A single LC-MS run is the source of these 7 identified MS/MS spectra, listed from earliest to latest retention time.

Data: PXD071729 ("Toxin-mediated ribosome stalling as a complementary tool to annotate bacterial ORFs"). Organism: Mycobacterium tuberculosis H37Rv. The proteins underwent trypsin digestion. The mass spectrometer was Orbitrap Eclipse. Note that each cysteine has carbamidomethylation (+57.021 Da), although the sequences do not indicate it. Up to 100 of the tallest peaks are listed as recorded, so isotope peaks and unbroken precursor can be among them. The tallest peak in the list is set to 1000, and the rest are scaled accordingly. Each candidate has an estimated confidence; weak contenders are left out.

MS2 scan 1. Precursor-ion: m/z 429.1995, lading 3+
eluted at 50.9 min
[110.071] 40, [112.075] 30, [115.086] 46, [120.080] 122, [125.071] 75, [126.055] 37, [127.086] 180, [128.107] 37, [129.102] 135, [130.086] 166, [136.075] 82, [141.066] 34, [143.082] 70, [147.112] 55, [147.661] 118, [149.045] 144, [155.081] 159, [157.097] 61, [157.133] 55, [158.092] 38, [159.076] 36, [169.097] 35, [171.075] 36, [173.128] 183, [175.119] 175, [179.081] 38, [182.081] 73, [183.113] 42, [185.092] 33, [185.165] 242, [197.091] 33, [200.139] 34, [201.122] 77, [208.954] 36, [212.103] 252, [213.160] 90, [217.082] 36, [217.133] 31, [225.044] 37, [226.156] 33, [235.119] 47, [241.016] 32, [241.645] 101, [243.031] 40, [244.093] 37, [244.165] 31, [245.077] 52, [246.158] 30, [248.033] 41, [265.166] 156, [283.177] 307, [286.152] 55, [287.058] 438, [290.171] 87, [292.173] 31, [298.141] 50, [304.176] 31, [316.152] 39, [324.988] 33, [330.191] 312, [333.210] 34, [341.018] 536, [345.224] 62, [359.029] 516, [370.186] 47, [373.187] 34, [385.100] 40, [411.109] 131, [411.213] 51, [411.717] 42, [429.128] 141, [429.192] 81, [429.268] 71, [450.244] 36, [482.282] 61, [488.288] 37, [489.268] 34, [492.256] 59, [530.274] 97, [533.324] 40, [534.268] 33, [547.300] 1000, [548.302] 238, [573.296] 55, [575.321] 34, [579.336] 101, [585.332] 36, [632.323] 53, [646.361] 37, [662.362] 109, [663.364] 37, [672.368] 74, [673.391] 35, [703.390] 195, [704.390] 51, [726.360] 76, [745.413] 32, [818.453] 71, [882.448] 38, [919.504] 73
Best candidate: SM[Oxidation]DELDPHVAR
Reliability: 0.90
Calculated monoisotopic mass: 1284.5769 Da; Bond coverage: 5 of 10; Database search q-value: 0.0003; Protein match: ESX-1 secretion-associated protein EspL (espL, P9WJB9); Protein positions: 2-12
Peak identities: imm(H) 110.071, y1-NH3 158.092, b2-CH4SO 171.075, y1 175.119, y4++ 241.645, y2 246.158, y5++ 290.171, y3 345.224, y4 482.282, y5 579.336

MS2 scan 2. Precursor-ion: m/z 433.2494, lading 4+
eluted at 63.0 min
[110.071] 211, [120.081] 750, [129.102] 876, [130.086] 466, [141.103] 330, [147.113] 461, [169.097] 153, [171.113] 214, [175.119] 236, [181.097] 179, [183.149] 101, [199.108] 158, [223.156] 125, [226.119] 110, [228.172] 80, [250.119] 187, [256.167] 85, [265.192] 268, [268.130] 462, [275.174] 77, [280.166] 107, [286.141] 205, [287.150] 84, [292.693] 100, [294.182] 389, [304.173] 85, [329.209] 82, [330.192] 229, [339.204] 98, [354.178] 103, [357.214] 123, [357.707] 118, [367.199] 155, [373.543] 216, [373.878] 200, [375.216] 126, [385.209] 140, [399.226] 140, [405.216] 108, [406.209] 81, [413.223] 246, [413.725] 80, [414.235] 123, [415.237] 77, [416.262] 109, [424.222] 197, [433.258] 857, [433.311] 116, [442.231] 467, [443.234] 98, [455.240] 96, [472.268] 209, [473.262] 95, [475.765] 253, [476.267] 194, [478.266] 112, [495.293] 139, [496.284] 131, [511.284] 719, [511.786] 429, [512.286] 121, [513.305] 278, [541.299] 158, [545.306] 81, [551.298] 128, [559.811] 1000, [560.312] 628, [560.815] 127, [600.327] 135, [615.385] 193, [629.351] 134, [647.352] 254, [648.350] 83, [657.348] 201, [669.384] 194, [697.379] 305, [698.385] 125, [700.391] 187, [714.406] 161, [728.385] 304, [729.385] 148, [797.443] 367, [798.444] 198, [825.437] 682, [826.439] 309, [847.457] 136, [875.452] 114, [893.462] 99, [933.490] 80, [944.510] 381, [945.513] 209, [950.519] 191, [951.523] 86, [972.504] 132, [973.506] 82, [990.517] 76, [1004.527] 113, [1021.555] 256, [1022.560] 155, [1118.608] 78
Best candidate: VKPTSVPAFRPGAQFK
Reliability: 0.99
Calculated monoisotopic mass: 1728.9675 Da; Bond coverage: 8 of 15; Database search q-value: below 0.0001; Protein match: DNA-binding protein HupB (hupB, P9WMK7); Protein positions: 73-88
Peak identities: imm(F) 120.081, y1-H2O 129.102, y1-NH3 130.086, y1 147.113, PGA internal 226.119, b2 228.172, PTS-H2O internal 268.130, PTS internal 286.141, y2 294.182, PGAQ internal 354.178, y10+++ 373.543, y10+++ 13C 373.878, AFR internal 375.216, PTSV internal 385.209, y3-NH3 405.216, KPTS internal 414.235, VPAF internal 415.237, PAFR internal 472.268, y8++ 475.765, y8++ 13C 476.267, b5-H2O 495.293, y9++ 511.284, y9++ 13C 511.786, y9++ 13C2 512.286, b5 513.305, y10-NH3++ 551.298, y10++ 559.811, y10++ 13C 560.312, y10++ 13C2 560.815, y6 647.352, y6 13C 648.350, y8-NH3 933.490, y8 950.519, y8 13C 951.523, y9-NH3 1004.527, y9 1021.555, y9 13C 1022.560, y10 1118.608

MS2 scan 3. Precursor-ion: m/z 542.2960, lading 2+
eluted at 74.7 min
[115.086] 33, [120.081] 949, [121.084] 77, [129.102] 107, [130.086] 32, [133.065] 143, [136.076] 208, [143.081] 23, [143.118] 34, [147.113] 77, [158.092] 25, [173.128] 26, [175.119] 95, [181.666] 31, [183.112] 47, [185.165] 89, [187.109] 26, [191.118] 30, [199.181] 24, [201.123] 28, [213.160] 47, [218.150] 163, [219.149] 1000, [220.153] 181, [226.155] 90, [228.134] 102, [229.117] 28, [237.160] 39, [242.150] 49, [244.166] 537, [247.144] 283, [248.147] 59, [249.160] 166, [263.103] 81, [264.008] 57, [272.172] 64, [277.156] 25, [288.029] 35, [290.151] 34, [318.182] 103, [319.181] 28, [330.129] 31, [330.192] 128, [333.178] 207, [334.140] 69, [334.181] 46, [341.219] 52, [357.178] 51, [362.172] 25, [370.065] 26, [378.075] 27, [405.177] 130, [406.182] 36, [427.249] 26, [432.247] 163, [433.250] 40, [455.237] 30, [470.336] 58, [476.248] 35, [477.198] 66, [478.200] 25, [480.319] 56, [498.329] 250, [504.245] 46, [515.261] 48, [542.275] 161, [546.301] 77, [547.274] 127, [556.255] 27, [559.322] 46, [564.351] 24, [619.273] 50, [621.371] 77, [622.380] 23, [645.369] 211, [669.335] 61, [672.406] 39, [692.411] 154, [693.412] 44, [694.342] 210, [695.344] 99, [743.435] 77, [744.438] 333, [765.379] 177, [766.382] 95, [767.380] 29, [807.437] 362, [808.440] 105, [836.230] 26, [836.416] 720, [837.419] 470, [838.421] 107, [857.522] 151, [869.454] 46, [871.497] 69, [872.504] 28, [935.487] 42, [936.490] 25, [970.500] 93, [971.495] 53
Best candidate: LYDAGLIYR
Reliability: 0.90
Calculated monoisotopic mass: 1082.5760 Da; Bond coverage: 6 of 8; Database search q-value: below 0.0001; Protein match: Valine--tRNA ligase (valS, P9WFS9); Protein positions: 170-178
Peak identities: imm(Y) 136.076, y1-NH3 158.092, y1 175.119, a2 249.160, b2 277.156, y4 564.351, y5 621.371, y5 13C 622.380, y6 692.411, y6 13C 693.412, y7 807.437, y7 13C 808.440, y8 970.500
Probably co-isolated: FVAAFDVDAK (2+), giving y1 147.113, y2 218.150, b2 247.144, b3 318.182, y3 333.178, y4 432.247, y5 547.274, y6 694.342, y7 765.379, y8 836.416, y9 935.487

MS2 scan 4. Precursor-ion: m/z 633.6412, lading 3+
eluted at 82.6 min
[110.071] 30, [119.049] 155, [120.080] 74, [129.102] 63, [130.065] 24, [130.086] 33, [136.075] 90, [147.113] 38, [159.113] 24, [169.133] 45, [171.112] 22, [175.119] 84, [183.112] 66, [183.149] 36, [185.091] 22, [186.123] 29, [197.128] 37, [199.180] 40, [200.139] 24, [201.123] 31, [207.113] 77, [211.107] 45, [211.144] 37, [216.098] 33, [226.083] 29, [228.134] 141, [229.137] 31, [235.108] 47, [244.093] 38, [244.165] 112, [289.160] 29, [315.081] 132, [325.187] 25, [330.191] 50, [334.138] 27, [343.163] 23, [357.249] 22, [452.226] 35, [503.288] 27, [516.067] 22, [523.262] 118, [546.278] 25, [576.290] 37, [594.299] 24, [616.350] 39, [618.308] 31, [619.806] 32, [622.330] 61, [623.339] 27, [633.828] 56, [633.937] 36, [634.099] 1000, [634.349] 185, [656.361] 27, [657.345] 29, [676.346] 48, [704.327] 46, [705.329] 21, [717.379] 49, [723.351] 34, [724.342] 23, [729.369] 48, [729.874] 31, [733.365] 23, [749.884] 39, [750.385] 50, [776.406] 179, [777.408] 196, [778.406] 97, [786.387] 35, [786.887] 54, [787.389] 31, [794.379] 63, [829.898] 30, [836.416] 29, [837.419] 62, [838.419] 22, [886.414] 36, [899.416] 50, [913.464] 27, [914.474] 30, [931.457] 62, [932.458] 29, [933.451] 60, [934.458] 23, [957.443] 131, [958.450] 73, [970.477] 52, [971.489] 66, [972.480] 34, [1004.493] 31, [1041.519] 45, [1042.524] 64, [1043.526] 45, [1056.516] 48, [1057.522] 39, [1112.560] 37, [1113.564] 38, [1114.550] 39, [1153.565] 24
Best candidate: IPSEYGGLNMSQVAYNR
Reliability: 0.99
Calculated monoisotopic mass: 1897.8992 Da; Bond coverage: 10 of 16; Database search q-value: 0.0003; Protein match: Probable acyl-CoA dehydrogenase FadE10 (fadE10, P9WQF7); Protein positions: 100-116
Peak identities: imm(Y) 136.075, y1 175.119, a2 183.149, b2 211.144, y2 289.160, y3 452.226, y4 523.262, y5 622.330, b7 704.327, b7 13C 705.329, y6-NH3 733.365, y6 750.385, y7 837.419, y7 13C 838.419, b9 931.457, b9 13C 932.458
Probably co-isolated: LNVNGSSLAAGHPFAATGGR (3+), giving b2 228.134, y8 776.406, y9 913.464, y11 1041.519, y12 1112.560

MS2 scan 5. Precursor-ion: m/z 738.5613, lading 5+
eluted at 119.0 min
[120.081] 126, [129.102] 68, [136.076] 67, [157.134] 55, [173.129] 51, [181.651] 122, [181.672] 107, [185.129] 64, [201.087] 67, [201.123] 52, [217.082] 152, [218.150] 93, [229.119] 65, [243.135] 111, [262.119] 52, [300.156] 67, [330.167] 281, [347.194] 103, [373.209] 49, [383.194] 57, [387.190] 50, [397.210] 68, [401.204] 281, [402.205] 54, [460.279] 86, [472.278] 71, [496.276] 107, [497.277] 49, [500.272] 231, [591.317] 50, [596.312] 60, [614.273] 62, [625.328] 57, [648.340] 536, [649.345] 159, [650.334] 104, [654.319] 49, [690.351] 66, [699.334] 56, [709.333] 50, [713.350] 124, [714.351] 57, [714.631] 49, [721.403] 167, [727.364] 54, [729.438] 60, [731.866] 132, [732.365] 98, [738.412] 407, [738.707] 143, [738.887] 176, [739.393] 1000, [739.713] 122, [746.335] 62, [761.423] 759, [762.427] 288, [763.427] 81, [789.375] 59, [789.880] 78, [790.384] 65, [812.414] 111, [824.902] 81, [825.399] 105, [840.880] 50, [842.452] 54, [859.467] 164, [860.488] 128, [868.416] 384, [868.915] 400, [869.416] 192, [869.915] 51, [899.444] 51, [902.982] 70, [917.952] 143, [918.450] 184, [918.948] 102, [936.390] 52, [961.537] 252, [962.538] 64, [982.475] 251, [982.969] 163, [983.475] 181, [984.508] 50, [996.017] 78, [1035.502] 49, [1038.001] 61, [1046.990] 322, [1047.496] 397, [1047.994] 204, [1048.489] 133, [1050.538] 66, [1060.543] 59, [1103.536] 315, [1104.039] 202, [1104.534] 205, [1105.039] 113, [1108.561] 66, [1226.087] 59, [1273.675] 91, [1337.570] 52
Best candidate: AAIDAGDVVVAEESGVIEEVSADYITVMHDNGTRR
Reliability: 0.90
Calculated monoisotopic mass: 3687.7686 Da; Bond coverage: 12 of 34; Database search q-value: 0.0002; Protein match: DNA-directed RNA polymerase subunit beta (rpoB, P9WGY9); Protein positions: 634-668
Peak identities: imm(Y) 136.076, AID internal 300.156, EVSA internal 387.190, b7 614.273, y11++ 650.334, b8 713.350, b8 13C 714.351, y12++ 731.866, y12++ 13C 732.365, y13++ 789.375, y13++ 13C 789.880, y13++ 13C2 790.384, b9 812.414, y14++ 824.902, y14++ 13C 825.399, y15++ 868.416, y15++ 13C 868.915, y15++ 13C2 869.416, y15++ 13C3 869.915, y16++ 917.952, y16++ 13C 918.450, y16++ 13C2 918.948, y17++ 982.475, y17++ 13C 982.969, y17++ 13C2 983.475, y18-H2O++ 1038.001, y18++ 1046.990, y18++ 13C 1047.496, y18++ 13C2 1047.994, y18++ 13C3 1048.489, y19++ 1103.536, y19++ 13C 1104.039, y19++ 13C2 1104.534, y19++ 13C3 1105.039

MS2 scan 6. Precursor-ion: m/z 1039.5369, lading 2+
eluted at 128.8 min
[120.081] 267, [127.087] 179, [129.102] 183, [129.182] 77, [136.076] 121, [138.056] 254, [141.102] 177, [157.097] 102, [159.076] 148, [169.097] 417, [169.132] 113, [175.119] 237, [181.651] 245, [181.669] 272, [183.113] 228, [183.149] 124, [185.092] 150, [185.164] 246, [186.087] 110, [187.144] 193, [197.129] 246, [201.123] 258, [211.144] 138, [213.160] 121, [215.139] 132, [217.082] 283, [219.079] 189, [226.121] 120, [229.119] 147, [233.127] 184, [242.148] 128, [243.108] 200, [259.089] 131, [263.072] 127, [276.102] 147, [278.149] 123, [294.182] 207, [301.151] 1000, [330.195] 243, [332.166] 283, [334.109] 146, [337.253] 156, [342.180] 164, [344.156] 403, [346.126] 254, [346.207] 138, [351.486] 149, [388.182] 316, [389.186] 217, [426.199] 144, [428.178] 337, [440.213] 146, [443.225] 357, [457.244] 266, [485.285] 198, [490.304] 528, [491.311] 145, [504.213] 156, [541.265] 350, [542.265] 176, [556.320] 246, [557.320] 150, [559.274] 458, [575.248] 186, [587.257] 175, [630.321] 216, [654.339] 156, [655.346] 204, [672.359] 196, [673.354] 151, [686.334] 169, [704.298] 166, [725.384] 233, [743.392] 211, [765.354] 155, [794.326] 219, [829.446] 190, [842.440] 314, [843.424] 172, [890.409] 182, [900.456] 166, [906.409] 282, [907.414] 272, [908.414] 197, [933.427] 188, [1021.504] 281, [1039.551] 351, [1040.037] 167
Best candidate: SATDALIAVSEYALATLSPAGG
Reliability: 0.90
Calculated monoisotopic mass: 2077.0579 Da; Bond coverage: 6 of 21; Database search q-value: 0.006; Protein match: Probable ATP/GTP-binding protein (Rv3362c, O50391); Protein positions: 172-193
Peak identities: imm(Y) 136.076, b2 159.076, y3-H2O 186.087, PAG internal 226.121, y4 301.151, y5 388.182, b5-H2O 428.178, b6-H2O 541.265, b6-H2O 13C 542.265, b6 559.274, b7-H2O 654.339, y8-H2O 655.346, b7 672.359, b8-H2O 725.384, b8 743.392

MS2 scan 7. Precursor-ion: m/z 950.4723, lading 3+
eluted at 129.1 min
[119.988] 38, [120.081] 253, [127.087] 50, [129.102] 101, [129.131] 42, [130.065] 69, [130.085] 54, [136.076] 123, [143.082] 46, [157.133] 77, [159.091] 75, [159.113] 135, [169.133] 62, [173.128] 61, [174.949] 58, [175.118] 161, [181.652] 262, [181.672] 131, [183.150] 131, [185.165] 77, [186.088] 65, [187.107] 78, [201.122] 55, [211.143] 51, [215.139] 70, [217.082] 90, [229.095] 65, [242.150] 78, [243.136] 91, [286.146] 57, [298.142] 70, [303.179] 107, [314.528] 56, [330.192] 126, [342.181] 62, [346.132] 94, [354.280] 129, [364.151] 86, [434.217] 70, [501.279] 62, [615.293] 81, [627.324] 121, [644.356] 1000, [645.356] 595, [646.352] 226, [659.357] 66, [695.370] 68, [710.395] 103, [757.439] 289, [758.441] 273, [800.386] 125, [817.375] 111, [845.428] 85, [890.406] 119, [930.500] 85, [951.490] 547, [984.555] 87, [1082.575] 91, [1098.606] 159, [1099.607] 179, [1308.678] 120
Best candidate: SVFDTLDGIDVMTEDINNLLPLMQR
Reliability: 0.90
Calculated monoisotopic mass: 2848.3987 Da; Bond coverage: 8 of 24; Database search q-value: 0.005; Protein match: Siderophore exporter MmpL5 (mmpL5, P9WJV1); Protein positions: 602-626
Peak identities: imm(F) 120.081, a2 159.113, y1 175.118, LP-CO internal 183.150, b2 187.107, LP internal 211.143, TL internal 215.139, DT internal 217.082, y2 303.179, PLM internal 342.181, FDT internal 364.151, y3 434.217, y5-NH3 627.324, y5 644.356, y5 13C 645.356, y6 757.439, y6 13C 758.441, b8-H2O 817.375, y8 984.555, y9 1098.606, y9 13C 1099.607